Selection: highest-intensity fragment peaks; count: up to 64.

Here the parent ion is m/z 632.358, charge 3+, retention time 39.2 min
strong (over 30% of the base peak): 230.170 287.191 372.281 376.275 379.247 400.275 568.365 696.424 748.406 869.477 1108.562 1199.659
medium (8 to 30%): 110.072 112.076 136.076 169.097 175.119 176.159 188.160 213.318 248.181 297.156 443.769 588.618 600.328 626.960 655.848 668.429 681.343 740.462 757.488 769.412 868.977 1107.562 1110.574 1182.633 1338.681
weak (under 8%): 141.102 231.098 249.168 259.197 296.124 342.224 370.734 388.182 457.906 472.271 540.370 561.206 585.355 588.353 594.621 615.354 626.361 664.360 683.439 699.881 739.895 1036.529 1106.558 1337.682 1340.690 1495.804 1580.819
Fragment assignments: 376.275 -> y1 +K(tmt) | 757.488 -> y5 | 379.247 -> y5++ | 443.769 -> y6++ +E | 1199.659 -> y9 +PSE | 600.328 -> y9++ | 664.360 -> y10++ +Q | 699.881 -> y11++ +A | 1495.804 -> y12 +P | 748.406 -> y12++ | 287.191 -> b1 +(tmt)-G | 400.275 -> b2 +I | 568.365 -> b4 +PA | 696.424 -> b5 +Q | 683.439 -> y4-NH3 | 342.224 -> y4-NH3++ | 740.462 -> y5-NH3 | 370.734 -> y5-NH3++ | 1182.633 -> y9-NH3 | 655.848 -> y10-NH3++ | 739.895 -> y12-NH3++ | 259.197 -> a1 | 372.281 -> a2 | 540.370 -> a4 | 668.429 -> a5 | 626.361 -> p-H2O+++ | 141.102 -> internal-PA-CO | 169.097 -> internal-PA | 297.156 -> internal-PAQ | 230.170 -> intact tag
First choice: (tmt)-GIPAQPSEEGPARK(tmt) (0.99)
Modified residues: a TMT 6/10/11-plex tag on the N-terminus and a TMT 6/10/11-plex tag on K14; Theoretical neutral mass: 1894.0678 Da; Cleavages seen: 8 of 13; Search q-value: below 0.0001; Protein: Eukaryotic translation initiation factor 4B (EIF4B, A0A5F5PKQ6); Protein positions: 473-486; Measured neutral mass: 1894.052 Da; Stretches of unproven order: P6-E8, G10-R13

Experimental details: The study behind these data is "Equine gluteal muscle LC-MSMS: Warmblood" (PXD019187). The origin of the sample is Equus caballus. Proteolysis was carried out with trypsin. Spectra from Q Exactive HF.